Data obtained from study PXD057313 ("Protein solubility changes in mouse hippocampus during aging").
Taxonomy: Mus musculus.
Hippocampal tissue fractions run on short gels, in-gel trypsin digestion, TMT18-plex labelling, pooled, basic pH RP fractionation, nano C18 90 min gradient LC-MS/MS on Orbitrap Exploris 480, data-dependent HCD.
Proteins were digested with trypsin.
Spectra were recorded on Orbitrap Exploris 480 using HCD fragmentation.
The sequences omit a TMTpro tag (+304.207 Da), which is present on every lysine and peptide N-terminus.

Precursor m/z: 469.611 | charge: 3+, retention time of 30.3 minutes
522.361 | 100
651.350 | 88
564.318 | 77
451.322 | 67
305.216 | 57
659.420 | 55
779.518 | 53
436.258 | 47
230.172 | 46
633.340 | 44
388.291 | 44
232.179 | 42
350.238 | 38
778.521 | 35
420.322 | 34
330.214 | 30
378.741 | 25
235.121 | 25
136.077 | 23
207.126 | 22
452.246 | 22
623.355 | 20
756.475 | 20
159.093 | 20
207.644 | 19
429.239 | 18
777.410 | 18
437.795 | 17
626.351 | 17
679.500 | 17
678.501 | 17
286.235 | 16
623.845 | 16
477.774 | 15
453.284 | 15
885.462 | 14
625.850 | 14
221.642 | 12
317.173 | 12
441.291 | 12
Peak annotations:
y1 +K 451.322
y2 +A 522.361
y3 +H 659.420
y3++ 330.214
y4 +P 756.475
y4++ 378.741
b1 +M 436.258
b2 +Q 564.318
b3 +S 651.350
b5 +PH 885.462
y6-NH3++ 477.774
b3-H2O 633.340
a3 623.355
internal PH-CO 207.126
internal PH 235.121
cleaved tag 305.216
Sequences that fit:
1. MQSPHAK, probability 99%
Chemical formula: C49[13C]14H105N13[15N]4O16S
Intensity explained: 55%
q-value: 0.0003
From protein: Sphingomyelin phosphodiesterase 4 (Smpd4, Q6ZPR5)
Protein positions: 281-287
Organism: Mus musculus
Residues whose order the peaks leave open: none